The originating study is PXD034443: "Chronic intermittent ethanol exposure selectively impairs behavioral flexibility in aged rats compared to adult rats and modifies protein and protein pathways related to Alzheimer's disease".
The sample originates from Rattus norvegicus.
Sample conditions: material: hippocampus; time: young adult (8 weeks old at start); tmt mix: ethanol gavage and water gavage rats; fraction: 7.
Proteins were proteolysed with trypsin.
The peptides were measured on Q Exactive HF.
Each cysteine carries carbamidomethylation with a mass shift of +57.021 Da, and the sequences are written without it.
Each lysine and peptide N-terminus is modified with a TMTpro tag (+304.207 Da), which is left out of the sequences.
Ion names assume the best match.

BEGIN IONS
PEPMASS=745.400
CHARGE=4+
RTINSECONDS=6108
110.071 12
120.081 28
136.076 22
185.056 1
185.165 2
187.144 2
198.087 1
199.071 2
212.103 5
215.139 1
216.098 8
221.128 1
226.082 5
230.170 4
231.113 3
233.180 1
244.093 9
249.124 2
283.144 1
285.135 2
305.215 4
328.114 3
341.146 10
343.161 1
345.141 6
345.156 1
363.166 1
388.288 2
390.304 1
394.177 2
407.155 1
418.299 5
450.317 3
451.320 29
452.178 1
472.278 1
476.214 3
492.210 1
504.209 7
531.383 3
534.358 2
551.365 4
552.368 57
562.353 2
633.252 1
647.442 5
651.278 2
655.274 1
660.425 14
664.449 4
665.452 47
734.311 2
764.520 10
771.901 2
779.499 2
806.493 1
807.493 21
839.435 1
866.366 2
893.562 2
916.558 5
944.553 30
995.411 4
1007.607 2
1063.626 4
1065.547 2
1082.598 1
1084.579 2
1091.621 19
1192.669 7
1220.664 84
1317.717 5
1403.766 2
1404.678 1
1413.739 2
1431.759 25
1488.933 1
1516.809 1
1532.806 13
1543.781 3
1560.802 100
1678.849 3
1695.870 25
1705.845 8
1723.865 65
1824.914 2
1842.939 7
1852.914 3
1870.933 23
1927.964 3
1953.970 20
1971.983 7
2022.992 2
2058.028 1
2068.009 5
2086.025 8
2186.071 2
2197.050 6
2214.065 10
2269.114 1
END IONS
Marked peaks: 451.320 y1 | 552.368 y2 | 665.452 y3 | 764.520 y4 | 893.562 y5 | 1007.607 y6 | 418.299 b1 | 531.383 b2 | 660.425 b3 | 807.493 b4 | 944.553 b5 | 1091.621 b6 | 1220.664 b7 | 1317.717 b8 | 1431.759 b9 | 1560.802 b10 | 1723.865 b11 | 1870.933 b12 | 1971.983 b13 | 2086.025 b14 | 534.358 y2-H2O | 647.442 y3-H2O | 1413.739 b9-H2O | 1543.781 b10-NH3 | 771.901 b10-H2O 2+ | 1705.845 b11-H2O | 1852.914 b12-H2O | 1953.970 b13-H2O | 2068.009 b14-H2O | 2197.050 b15-H2O | 390.304 a1 | 779.499 a4 | 916.558 a5 | 1063.626 a6 | 1192.669 a7 | 1403.766 a9 | 1532.806 a10 | 1695.870 a11 | 1842.939 a12 | 2058.028 a14 | 187.144 int. LT-CO | 198.087 int. TN-H2O | 212.103 int. PN | 215.139 int. LT | 216.098 int. TN | 221.128 int. FT-CO | 226.082 int. NE-H2O | 231.113 int. FT-H2O | 244.093 int. NE | 249.124 int. FT | 285.135 int. FH | 341.146 int. EPN | 343.161 int. NEV | 345.141 int. TNE | 345.156 int. FTN-H2O | 363.166 int. FTN | 407.155 int. NEY | 492.210 int. FTNE | 504.209 int. PNEY | 651.278 int. PNEYF | 110.071 immonium H | 120.081 immonium F | 136.076 immonium Y | 305.215 cleaved tag
Candidates, best first: {"ILEFHFEPNEYFTNEVLTK": 0.99}
Modifications: only the fixed ones
Formula: C128[13C]14H210N26[15N]4O39
Theoretical neutral mass: 2977.5723 Da
Matched intensity: 91%
Cleavages seen: 18 of 18
Source protein: Nucleosome assembly protein 1-like 1 (Nap1l1, Q9Z2G8)
Species: Rattus norvegicus
Observed mass: 2977.571 Da
Peptide ends: one end was not made by the enzyme